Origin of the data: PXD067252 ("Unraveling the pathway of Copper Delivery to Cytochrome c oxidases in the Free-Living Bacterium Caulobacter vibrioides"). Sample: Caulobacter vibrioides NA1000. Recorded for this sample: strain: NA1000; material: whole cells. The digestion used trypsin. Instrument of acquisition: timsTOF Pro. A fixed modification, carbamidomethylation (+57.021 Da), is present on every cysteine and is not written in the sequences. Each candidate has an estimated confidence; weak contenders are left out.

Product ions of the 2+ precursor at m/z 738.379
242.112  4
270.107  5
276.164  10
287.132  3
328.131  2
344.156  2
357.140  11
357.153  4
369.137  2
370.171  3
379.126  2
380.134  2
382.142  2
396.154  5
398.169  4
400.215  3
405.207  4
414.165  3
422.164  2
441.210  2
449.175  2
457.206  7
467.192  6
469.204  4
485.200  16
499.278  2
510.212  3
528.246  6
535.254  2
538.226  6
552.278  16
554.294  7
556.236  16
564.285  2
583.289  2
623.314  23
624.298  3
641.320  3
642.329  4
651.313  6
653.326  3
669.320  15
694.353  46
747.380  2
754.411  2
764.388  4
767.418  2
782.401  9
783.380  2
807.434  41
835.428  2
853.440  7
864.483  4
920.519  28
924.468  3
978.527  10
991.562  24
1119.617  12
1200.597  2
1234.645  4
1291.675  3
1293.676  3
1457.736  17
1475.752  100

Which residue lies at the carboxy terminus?
Arginine, symbol R.

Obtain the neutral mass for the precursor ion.
Applying (m/z − 1.00728) × 2 yields 1474.743 Da.

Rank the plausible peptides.
SPGDGAALLAAFETR
Assignment confidence: confident, 99%

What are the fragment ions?
242.112 [b3], 270.107 [internal PGD], 276.164 [y2], 357.140 [b4], 396.154 [b5-18], 398.169 [internal PGDGA], 405.207 [y3], 414.165 [b5], 457.206 [a6], 467.192 [b6-18], 469.204 [internal PGDGAA], 485.200 [b6], 535.254 [y4-17], 538.226 [b7-18], 552.278 [y4], 556.236 [b7], 623.314 [y5], 651.313 [b8-18], 669.320 [b8], 694.353 [y6], 754.411 [a9], 764.388 [b9-18], 782.401 [b9], 807.434 [y7], 835.428 [b10-18], 853.440 [b10], 920.519 [y8], 924.468 [b11], 991.562 [y9], 1119.617 [y11], 1200.597 [b13], 1234.645 [y12], 1291.675 [y13], 1475.752 [p]

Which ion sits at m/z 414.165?
The signal at m/z 414.165 is annotated b5: the first 5 residues (SPGDG), charge 1+.

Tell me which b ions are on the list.
b3, b4, b5, b6, b7, b8, b9, b10, b11 and b13.

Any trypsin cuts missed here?
No, none.